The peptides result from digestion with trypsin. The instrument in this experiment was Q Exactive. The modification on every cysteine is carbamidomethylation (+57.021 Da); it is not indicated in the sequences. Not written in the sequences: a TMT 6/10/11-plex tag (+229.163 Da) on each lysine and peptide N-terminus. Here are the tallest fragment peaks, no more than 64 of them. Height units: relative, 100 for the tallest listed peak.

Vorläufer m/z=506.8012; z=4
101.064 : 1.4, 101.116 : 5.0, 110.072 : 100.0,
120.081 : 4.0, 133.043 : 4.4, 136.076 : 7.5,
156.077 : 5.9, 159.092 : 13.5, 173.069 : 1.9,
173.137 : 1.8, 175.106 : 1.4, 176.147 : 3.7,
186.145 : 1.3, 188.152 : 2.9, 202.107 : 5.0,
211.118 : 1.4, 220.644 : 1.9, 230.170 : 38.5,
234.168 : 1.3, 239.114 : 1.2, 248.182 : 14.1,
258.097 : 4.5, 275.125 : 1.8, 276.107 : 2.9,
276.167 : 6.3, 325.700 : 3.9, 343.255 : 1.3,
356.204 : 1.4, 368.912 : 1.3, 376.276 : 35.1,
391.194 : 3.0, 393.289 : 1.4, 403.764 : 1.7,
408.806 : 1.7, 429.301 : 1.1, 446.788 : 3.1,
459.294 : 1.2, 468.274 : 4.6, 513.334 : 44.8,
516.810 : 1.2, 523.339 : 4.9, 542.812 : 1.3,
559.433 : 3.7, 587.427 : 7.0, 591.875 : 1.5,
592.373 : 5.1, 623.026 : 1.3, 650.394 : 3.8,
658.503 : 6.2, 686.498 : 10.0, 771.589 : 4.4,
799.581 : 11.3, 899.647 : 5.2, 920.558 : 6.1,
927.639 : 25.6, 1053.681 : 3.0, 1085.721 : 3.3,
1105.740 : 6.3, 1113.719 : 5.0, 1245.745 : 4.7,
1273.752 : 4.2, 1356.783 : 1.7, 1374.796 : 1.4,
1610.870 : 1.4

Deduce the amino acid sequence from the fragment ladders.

The neutral mass is 2023.176 Da for the 4+ precursor at m/z 506.8012.

y series, C-terminal residue first, counted from water plus a proton (19.018):
y1 376.276: +357.258 = K(+229.16)
y2 513.334: +137.058 = H
y3 650.394: +137.060 = H
Delta (MH+ - last y): 1373.79 = unidentified residues

The b series goes from the N-terminus, and its starting value is a proton (1.007):
b1 587.427: +586.420 = K(+229.16) with the terminal +229.16
b2 686.498: +99.071 = V
b3 799.581: +113.083 = L/I
b4 927.639: +128.058 = Q
b5 1113.719: +186.080 = W
b6 1273.752: +160.033 = C(+57.02)
b7 1374.796: +101.044 = T
How far from the last b ion to MH+ minus water? 631.38 = unidentified residues

So the match is KVIQWCTHHK, and its mass works out to 2023.176 Da. Telling L from I takes more than these masses.

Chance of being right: 99%
Identified fragments: 376.276: y1 | 513.334: y2 | 650.394: y3 | 325.700: y3 2+ | 587.427: b1 | 686.498: b2 | 799.581: b3 | 927.639: b4 | 1113.719: b5 | 1273.752: b6 | 1374.796: b7 | 1356.783: b7-H2O | 559.433: a1 | 658.503: a2 | 771.589: a3 | 899.647: a4 | 1085.721: a5 | 211.118: TH-CO internal | 239.114: TH internal | 275.125: HH internal | 110.072: imm. H | 133.043: imm. C(cam) | 159.092: imm. W | 230.170: whole tag